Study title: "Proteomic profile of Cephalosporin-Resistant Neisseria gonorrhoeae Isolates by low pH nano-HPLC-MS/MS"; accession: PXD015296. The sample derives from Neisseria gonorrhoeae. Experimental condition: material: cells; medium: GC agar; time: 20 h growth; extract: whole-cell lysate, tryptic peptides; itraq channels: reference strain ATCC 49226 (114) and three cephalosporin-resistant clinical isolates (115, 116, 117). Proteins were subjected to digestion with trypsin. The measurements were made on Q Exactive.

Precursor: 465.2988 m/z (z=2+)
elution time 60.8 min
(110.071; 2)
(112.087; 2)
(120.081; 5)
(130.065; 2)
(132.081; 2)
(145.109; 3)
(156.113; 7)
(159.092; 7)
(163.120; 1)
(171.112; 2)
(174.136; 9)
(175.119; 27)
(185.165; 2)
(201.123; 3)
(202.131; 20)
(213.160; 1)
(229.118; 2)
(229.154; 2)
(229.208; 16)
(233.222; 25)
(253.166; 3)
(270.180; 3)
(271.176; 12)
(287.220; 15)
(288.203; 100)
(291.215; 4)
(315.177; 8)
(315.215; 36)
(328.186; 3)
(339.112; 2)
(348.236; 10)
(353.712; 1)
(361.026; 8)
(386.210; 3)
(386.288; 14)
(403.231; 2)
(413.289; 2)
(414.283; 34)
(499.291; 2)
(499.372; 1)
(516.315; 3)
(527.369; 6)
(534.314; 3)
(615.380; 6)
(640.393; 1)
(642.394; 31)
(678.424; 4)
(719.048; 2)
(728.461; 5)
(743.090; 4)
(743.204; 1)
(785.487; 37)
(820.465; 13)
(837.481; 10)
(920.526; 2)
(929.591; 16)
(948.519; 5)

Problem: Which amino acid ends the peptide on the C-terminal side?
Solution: The residue is arginine (R).

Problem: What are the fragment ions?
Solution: 112.087 (imm. R-NH3); 145.109 (cleaved tag); 174.136 (a(1)); 175.119 (y(1)); 185.165 (int(LV-CO)); 201.123 (int(LD-CO)); 202.131 (b(1)); 213.160 (int(LV)); 229.118 (int(LD)); 271.176 (y(2)-NH3); 287.220 (a(2)); 288.203 (y(2)); 315.215 (b(2)); 328.186 (int(VLD)); 386.288 (a(3)); 403.231 (y(3)); 414.283 (b(3)); 499.291 (y(4)-NH3); 499.372 (a(4)); 516.315 (y(4)); 527.369 (b(4)); 615.380 (y(5)); 642.394 (b(5)); 728.461 (y(6)); 929.591 (p)

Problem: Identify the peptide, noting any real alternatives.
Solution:
- (itraq4)-GLVLDLR [confident]

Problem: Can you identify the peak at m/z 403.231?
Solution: Ion: y(3). m/z: 403.231. Corresponds to the last 3 residues (DLR), charge 1+.